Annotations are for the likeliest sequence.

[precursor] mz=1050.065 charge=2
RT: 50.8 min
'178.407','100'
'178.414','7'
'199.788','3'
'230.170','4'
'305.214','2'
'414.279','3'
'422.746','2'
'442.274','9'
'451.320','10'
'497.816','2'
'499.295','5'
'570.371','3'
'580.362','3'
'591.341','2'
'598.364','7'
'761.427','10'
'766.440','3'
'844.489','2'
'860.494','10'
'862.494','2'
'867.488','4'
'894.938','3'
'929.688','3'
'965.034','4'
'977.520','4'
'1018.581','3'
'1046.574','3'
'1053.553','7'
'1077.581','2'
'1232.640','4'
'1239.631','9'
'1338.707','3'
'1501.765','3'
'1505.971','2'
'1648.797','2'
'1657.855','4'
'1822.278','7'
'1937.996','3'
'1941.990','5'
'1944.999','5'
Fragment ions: 451.32: y1+ | 580.36: y2+ | 766.44: y3+ | 867.49: y4+ | 1053.55: y6+ | 1239.63: y7+ | 1338.71: y8+ | 1501.77: y9+ | 1657.86: y11+ | 442.27: b1+ | 499.30: b2+ | 598.36: b3+ | 761.43: b4+ | 860.49: b5+ | 1046.57: b6+ | 1232.64: b8+ | 1648.80: b11+ | 414.28: a1+ | 570.37: a3+ | 1018.58: a6+ | 305.21: whole tag
Candidate sequences:
#1 (+304.21)-HGVYVWGETWEK(+304.21) (prob. 0.99)
Elemental formula: C87[13C]14H145N19[15N]4O25
Explained intensity: 39%
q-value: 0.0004
Protein: Methylthioribulose-1-phosphate dehydratase (APIP, Q96GX9)
Residues: 195-206
Precursor neutral mass: 2098.115 Da

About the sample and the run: Sample organism: Homo sapiens. Recorded for this sample: strain: HCT116; material: cell lysate; extract: soluble fraction after 48-58 °C heat gradient; multiplexed treatments: water control, O-acetyl-ADP-ribose, ADP-ribose, nicotinamide, NAD, AMP (1 mM each). Protease used: trypsin. Instrument and fragmentation method: Orbitrap Fusion Lumos, HCD.